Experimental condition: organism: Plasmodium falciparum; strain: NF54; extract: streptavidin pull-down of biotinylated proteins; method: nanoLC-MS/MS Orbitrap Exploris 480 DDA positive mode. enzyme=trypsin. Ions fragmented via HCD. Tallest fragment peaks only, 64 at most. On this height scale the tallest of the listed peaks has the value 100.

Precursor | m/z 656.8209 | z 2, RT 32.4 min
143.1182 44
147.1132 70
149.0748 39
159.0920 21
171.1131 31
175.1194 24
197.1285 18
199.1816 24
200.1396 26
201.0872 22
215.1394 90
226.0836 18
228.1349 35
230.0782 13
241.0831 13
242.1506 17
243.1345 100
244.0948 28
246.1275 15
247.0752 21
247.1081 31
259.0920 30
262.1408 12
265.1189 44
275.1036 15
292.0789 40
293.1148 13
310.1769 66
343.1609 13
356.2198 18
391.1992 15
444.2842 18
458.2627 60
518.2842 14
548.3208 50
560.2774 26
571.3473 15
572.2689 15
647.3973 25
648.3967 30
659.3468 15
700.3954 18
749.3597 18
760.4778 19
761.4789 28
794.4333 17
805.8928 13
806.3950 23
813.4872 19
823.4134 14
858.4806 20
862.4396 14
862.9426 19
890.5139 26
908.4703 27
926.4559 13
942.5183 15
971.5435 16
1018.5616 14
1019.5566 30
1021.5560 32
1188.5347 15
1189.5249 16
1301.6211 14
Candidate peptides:
- MC[Carbamidomethyl]INYLLEEK: strong, 90%
Mods: carbamidomethylation on C2
Calculated monoisotopic mass: 1311.6203 Da
Precursor mass error: +5.3 ppm
Intensity explained: 12%
Bond coverage: 5 of 9
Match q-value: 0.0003
Stretches of unproven order: M1-C2, Y5-L6, L7-E9
Peaks accounted for: 147.1132 (y1), 292.0789 (b2), 518.2842 (y4), 794.4333 (y6), 908.4703 (y7), 1021.5560 (y8)
Probable co-eluting peptide: GLAEEIELPVDK (2+), giving 171.1131 (b2), 242.1506 (b3), 262.1408 (y2), 458.2627 (y4), 571.3473 (y5), 942.5183 (y8)